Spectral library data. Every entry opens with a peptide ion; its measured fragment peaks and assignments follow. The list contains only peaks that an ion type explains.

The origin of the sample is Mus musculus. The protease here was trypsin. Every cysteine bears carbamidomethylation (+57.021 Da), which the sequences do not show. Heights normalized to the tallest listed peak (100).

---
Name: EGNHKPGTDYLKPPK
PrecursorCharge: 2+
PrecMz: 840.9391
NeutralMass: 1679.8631
mz_array: [110.0712, 129.1026, 147.1138, 244.1665, 266.1617, 323.2098, 341.2199, 380.2047, 410.1803, 420.1638, 438.1742, 469.3142, 548.2589, 549.2473, 566.2705, 670.8441, 690.8898, 710.3597, 710.8513, 719.3591, 719.8613, 745.4570, 767.8939, 776.4242, 831.9427, 832.4422, 936.4208, 1099.4760, 1115.6133, 1194.5599, 1195.5519, 1212.5771, 1243.7157, 1322.6721, 1323.6262, 1340.6644]
intensity_array: [10, 8, 3, 18, 10, 4, 100, 1, 10, 3, 13, 7, 13, 6, 32, 3, 3, 5, 4, 4, 6, 4, 2, 8, 12, 21, 4, 3, 37, 2, 3, 7, 6, 6, 6, 33]
ann: ["Imm-H", "y1-H2O", "y1", "y2", "internal HK", "y3-H2O", "y3", "internal NHK", "a4", "b4-H2O", "b4", "y4", "b5-H2O", "b5-NH3", "b5", "b12²⁺", "y12²⁺", "b13-H2O²⁺", "b13-NH3²⁺", "b13²⁺", "b13²⁺ M+1", "y6", "b14²⁺", "y14²⁺", "parent-H2O²⁺", "parent-NH3²⁺", "b9", "b10", "y10", "b11-H2O", "b11-NH3", "b11", "y11", "b12-H2O", "b12-NH3", "b12"]
Assignment confidence: 99%